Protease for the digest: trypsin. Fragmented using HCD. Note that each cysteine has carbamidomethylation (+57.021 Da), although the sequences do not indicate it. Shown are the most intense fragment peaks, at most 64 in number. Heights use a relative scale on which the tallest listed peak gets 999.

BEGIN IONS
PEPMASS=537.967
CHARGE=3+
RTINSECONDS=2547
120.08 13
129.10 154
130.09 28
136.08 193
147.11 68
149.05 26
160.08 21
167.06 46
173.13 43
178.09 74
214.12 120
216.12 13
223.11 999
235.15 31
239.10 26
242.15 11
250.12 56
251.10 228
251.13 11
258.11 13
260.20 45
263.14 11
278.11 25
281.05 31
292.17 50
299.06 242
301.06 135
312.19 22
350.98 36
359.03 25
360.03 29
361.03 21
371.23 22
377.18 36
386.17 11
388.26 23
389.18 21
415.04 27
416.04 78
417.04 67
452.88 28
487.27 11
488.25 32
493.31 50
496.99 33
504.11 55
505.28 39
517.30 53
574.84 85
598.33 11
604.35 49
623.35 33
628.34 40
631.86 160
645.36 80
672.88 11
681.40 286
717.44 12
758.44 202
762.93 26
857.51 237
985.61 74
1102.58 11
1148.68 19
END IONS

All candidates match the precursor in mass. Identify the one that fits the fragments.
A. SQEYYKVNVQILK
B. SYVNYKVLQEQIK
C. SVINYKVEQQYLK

B, which is SYVNYKVLQEQIK.

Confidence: secure
Peak labels: y1-H2O 129.10, y1-NH3 130.09, immonium Y 136.08, y1 147.11, int(VN) 214.12, a2 223.11, int(YV-CO) 235.15, int(LQ) 242.15, int(NY-CO) 250.12, b2 251.10, int(QE) 258.11, y2 260.20, int(YV) 263.14, int(NY) 278.11, int(YK) 292.17, y3-NH3 371.23, int(YVN) 377.18, int(QEQ) 386.17, y3 388.26, y8^2+ 493.31, int(VNYK) 505.28, y4 517.30, y9^2+ 574.84, y10-NH3^2+ 623.35, y5-NH3 628.34, y10^2+ 631.86, y5 645.36, y11-NH3^2+ 672.88, y11^2+ 681.40, y6 758.44, y12^2+ 762.93, y7 857.51, y8 985.61, y9 1148.68